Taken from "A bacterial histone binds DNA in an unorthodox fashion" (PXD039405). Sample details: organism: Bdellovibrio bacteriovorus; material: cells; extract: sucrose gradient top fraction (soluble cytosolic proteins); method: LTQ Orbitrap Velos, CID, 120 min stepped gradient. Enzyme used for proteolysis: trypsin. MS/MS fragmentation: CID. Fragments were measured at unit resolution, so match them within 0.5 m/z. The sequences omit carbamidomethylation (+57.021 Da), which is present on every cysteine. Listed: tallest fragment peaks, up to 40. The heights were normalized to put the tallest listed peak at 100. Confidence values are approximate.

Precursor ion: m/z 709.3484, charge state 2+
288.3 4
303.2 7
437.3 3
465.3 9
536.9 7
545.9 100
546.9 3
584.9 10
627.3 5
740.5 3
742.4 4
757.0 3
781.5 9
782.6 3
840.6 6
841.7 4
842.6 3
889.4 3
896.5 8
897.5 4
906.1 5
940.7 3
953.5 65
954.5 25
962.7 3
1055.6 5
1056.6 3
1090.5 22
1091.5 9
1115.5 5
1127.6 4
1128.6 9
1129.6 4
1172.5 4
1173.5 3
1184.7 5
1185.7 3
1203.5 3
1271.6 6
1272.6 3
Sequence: DVIHGDTTFEGVK
Estimated confidence: near certain, 99%
Mods: none | Theoretical neutral mass: 1416.6885 Da | Matched intensity: 74% | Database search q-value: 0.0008 | Taxon: Bdellovibrio bacteriovorus
Peak assignments:
y3	303.2
a4	437.3
b4	465.3
y10++	545.9
y7	781.5
y7 13C	782.6
y8	896.5
y8 13C	897.5
y9	953.5
y9 13C	954.5
y10	1090.5
y10 13C	1091.5
b10	1115.5
b11	1172.5
b11 13C	1173.5
y11	1203.5
b12	1271.6
b12 13C	1272.6